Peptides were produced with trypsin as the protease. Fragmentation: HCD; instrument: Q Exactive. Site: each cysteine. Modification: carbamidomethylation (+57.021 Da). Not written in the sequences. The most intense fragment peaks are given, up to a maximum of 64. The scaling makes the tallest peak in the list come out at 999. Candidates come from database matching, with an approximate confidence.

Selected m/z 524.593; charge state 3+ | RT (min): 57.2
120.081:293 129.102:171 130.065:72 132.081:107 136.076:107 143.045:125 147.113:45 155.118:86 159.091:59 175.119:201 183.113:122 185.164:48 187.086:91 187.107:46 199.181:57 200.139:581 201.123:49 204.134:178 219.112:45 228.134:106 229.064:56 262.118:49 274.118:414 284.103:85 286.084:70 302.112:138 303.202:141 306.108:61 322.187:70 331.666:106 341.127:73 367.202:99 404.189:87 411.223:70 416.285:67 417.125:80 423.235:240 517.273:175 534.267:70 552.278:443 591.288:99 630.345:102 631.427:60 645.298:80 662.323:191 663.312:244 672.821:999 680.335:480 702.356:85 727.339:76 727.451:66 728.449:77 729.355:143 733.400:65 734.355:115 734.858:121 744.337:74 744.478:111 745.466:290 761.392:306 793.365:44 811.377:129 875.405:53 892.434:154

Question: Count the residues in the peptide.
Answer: It has 12 residues.

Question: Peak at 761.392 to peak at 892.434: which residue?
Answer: The gap comes to 131.042. The residue that fits is methionine (M), residue mass 131.040.

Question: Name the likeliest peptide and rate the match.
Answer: NLYRDVMQETFR
Match confidence: firm
Other contenders: none in contention

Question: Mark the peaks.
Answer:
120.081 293 imm F
129.102 171 unknown
130.065 72 unknown
132.081 107 unknown
136.076 107 imm Y
143.045 125 unknown
147.113 45 unknown
155.118 86 unknown
159.091 59 unknown
175.119 201 y1
183.113 122 unknown
185.164 48 unknown
187.086 91 unknown
187.107 46 unknown
199.181 57 unknown
200.139 581 a2
201.123 49 unknown
204.134 178 unknown
219.112 45 unknown
228.134 106 b2
229.064 56 unknown
262.118 49 unknown
274.118 414 unknown
284.103 85 unknown
286.084 70 unknown
302.112 138 unknown
303.202 141 unknown
306.108 61 unknown
322.187 70 y2
331.666 106 b5++
341.127 73 unknown
367.202 99 unknown
404.189 87 unknown
411.223 70 unknown
416.285 67 unknown
417.125 80 unknown
423.235 240 y3
517.273 175 unknown
534.267 70 y4-H2O
552.278 443 y4
591.288 99 y9++
630.345 102 unknown
631.427 60 unknown
645.298 80 b5-NH3
662.323 191 b5
663.312 244 y5-NH3
672.821 999 y10++
680.335 480 y5
702.356 85 unknown
727.339 76 unknown
727.451 66 unknown
728.449 77 unknown
729.355 143 unknown
733.400 65 a6
734.355 115 unknown
734.858 121 unknown
744.337 74 unknown
744.478 111 unknown
745.466 290 unknown
761.392 306 b6
793.365 44 y6-H2O
811.377 129 y6
875.405 53 b7-NH3
892.434 154 b7

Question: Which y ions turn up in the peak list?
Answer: y1, y2, y3, y4, y5, y6, y9 and y10.

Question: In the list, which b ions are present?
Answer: b2, b5, b6 and b7.